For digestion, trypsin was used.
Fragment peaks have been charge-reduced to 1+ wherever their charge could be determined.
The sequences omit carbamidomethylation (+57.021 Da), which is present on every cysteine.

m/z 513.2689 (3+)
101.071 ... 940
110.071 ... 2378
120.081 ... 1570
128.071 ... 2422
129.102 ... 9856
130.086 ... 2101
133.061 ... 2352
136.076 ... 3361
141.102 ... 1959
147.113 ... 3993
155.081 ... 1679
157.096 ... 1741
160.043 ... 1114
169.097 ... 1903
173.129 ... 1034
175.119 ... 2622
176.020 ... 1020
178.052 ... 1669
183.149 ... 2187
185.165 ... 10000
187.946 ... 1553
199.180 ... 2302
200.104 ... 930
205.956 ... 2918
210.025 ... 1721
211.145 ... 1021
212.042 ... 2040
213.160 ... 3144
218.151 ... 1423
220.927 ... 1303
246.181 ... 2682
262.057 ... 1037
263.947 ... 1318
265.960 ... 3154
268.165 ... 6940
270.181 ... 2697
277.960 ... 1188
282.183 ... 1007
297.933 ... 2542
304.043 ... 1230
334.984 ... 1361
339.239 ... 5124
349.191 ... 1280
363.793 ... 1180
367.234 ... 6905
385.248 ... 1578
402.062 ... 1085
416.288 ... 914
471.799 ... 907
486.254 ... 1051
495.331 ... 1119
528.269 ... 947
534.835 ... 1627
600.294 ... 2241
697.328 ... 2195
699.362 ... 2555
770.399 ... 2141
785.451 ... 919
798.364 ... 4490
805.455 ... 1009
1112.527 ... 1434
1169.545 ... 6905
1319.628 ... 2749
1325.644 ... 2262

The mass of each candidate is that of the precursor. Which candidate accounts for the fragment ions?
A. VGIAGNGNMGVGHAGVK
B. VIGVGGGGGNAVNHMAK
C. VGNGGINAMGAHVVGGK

It's B: VIGVGGGGGNAVNHMAK.

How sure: almost certain
Identified fragments: 185.165 a2, 129.102 y1-H2O, 1169.545 y13, 147.113 y1, 213.160 b2, 270.181 b3, 699.362 y6, 110.071 imm(H), 1325.644 y15, 600.294 y5, 770.399 y7, 130.086 y1-NH3, 1112.527 y12, 218.151 y2, 349.191 y3, 486.254 y4